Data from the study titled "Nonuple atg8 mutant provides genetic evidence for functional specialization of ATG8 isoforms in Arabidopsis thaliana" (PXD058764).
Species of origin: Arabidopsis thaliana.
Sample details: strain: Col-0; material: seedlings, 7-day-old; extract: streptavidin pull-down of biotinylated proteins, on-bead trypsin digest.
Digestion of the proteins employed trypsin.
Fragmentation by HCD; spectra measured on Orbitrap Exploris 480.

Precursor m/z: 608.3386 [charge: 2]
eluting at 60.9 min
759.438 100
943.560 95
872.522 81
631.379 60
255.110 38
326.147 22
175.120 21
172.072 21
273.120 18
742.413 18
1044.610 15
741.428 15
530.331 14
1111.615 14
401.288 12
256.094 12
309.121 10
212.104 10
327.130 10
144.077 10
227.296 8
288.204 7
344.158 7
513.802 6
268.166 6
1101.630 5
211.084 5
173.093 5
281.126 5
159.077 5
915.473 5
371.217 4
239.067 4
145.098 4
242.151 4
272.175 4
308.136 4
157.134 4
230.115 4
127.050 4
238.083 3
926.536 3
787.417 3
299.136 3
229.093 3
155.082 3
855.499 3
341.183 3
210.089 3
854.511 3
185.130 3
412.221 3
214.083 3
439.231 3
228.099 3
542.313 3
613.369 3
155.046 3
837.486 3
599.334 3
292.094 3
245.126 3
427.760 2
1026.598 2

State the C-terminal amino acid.
Arginine [R].

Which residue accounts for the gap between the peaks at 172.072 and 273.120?
The match is threonine (T): gap 101.048, residue mass 101.048.

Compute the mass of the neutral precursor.
From (m/z − 1.00728) × 2 we get 1214.663 Da.

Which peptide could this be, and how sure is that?
NGTALQTELIR, confident

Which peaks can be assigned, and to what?
759.438 = y6, 943.560 = y8, 872.522 = y7, 631.379 = y5, 255.110 = b3-H2O, 326.147 = b4-H2O, 175.120 = y1, 172.072 = b2, 273.120 = b3, 742.413 = y6-NH3, 1044.610 = y9, 741.428 = y6-H2O, 530.331 = y4, 401.288 = y3, 256.094 = b3-NH3, 212.104 = internal-QT-H2O, 327.130 = b4-NH3, 144.077 = a2, 288.204 = y2, 344.158 = b4, 513.802 = y9-H2O++, 1101.630 = y10, 173.093 = internal-TA, 159.077 = internal-GT, 371.217 = y6-H2O++, 145.098 = internal-TA-CO, 242.151 = internal-LQ, 157.134 = internal-AL-CO, 230.115 = internal-QT, 926.536 = y8-NH3, 155.082 = internal-TA-H2O, 855.499 = y7-NH3, 854.511 = y7-H2O, 185.130 = internal-AL, 439.231 = b5-H2O, 542.313 = y10-H2O++, 613.369 = y5-H2O, 155.046 = b2-NH3, 599.334 = precursor-H2O++, 245.126 = a3, 427.760 = y7-H2O++, 1026.598 = y9-H2O

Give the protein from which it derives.
Phenylalanine ammonia-lyase 2 (PAL2, P45724), residues 125 to 135 (not unique: other genes encoding it, 1).

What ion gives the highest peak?
The ion y6 accounts for m/z 759.438: the last 6 residues (QTELIR), charge 1+.

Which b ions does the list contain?
b2, b3 and b4.

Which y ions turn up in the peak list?
y1, y2, y3, y4, y5, y6, y7, y8, y9 and y10.